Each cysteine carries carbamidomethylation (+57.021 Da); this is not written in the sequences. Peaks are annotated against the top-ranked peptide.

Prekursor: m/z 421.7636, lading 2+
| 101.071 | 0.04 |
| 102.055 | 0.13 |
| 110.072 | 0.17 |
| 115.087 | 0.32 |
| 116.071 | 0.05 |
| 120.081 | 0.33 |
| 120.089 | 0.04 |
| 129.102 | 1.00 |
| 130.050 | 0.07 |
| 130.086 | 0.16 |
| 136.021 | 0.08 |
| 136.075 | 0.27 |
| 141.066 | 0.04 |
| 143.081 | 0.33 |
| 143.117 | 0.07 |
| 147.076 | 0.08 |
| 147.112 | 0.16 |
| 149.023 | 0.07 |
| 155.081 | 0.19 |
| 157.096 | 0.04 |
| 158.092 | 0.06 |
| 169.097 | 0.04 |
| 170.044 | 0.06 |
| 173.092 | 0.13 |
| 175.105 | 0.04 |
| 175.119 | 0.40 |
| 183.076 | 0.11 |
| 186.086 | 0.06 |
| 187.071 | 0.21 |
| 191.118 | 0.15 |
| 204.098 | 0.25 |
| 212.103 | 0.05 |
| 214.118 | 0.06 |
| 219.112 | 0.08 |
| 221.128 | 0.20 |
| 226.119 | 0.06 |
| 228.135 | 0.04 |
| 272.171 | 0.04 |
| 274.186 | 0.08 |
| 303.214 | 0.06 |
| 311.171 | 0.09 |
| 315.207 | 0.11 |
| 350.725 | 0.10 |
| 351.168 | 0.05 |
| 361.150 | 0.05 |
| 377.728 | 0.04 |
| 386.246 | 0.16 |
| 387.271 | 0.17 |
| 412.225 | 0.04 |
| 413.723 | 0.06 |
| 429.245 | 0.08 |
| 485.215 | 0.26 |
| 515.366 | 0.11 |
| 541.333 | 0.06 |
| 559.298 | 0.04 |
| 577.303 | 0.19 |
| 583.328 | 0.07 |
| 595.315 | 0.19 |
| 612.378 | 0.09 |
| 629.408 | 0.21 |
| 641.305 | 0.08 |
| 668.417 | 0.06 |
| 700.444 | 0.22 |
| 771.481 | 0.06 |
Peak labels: 115.087 a2, 143.081 b2, 158.092 y1-NH3, 175.119 y1, 214.118 b3, 274.186 y2, 315.207 y5^2, 350.725 y6^2, 377.728 y7-NH3^2, 386.246 y7^2, 387.271 y3, 515.366 y4, 612.378 y5-NH3, 629.408 y5, 700.444 y6, 771.481 y7
Peptide: AAANKLVR (secure)
Modifications: none
Formula: C36H67N13O10
Theoretical neutral mass: 841.5134 Da
Cleavages seen: 7 of 7
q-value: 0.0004
Stretches of unproven order: none

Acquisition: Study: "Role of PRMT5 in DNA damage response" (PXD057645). Sample organism: Homo sapiens. Experimental condition: treatment: untreated. Peptides were generated by digestion with trypsin. Recorded with HCD fragmentation (instrument: Orbitrap Exploris 240).